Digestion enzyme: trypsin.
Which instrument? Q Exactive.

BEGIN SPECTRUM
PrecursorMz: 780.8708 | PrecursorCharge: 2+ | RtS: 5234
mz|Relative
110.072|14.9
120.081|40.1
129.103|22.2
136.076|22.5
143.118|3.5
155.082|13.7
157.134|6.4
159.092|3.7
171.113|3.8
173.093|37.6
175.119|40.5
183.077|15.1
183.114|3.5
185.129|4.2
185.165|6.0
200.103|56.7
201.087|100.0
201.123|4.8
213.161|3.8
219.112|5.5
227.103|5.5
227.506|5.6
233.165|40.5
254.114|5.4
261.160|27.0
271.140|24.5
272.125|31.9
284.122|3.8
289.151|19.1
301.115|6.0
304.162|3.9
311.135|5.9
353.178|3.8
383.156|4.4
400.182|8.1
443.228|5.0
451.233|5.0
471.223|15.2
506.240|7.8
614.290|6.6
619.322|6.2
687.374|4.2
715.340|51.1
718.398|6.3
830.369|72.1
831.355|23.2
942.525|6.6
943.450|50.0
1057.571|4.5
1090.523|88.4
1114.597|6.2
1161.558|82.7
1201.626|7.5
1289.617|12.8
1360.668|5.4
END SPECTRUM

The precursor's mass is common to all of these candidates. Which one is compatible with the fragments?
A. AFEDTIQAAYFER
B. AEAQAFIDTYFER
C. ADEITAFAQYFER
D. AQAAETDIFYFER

B
The counts of b and y ions that match are 5 for A, 15 for B, 4 for C and 8 for D.

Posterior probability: 0.99
Assignments: b2 = 201.087; y8 = 1090.523; y9 = 1161.558; y6 = 830.369; int AQ = 200.103; y5 = 715.340; y7 = 943.450; y1 = 175.119; int FI-CO = 233.165; immonium F = 120.081; a2 = 173.093; b3 = 272.125; int FI = 261.160; int AQA = 271.140; immonium Y = 136.076; b5 = 471.223; b2-H2O = 183.077; y10 = 1289.617; b4 = 400.182; y4 = 614.290; int AF = 219.112; b3-H2O = 254.114; y11 = 1360.668; a5 = 443.228; y3 = 451.233; b4-NH3 = 383.156; y2 = 304.162